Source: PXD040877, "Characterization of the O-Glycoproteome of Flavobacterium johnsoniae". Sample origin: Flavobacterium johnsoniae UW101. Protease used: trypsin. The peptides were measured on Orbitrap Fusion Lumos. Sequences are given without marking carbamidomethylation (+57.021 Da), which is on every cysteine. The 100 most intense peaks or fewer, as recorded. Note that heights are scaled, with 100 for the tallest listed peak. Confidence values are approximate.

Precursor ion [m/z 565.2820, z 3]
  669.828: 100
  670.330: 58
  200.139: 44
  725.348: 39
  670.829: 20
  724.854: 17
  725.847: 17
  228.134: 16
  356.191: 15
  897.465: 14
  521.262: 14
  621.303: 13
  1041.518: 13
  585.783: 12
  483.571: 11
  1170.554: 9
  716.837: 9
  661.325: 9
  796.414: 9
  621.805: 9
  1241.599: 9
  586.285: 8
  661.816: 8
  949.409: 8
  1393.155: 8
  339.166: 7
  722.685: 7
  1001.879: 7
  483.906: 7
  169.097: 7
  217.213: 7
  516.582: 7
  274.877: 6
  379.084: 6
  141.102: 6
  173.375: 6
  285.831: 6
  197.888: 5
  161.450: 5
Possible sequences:
1. NLQPAEGSTHNQNKR (firm)
Modified residues: none | Elemental formula: C68H112N26O25 | Calculated mass: 1692.8292 Da | Mass error: -3.0 ppm | Bonds covered: 7 of 14 | Species: Flavobacterium johnsoniae | Peptide ends: one end was not made by the enzyme | Stretches of unproven order: N1-L2, G7-S8, H10-R15
Annotation: 669.83 y12²⁺, 670.33 y12²⁺ iso1, 200.14 a2, 725.35 y13-NH3²⁺, 670.83 y12²⁺ iso2, 724.85 y13-H2O²⁺, 725.85 y13-NH3²⁺ iso1, 228.13 b2, 356.19 b3, 897.47 y7, 521.26 y9²⁺, 621.30 y11²⁺, 1041.52 y9, 585.78 y10²⁺, 1170.55 y10, 796.41 y6, 621.81 y11²⁺ iso1, 1241.60 y11, 586.29 y10²⁺ iso1, 339.17 b3-NH3, 169.10 int. PA, 141.10 int. PA-CO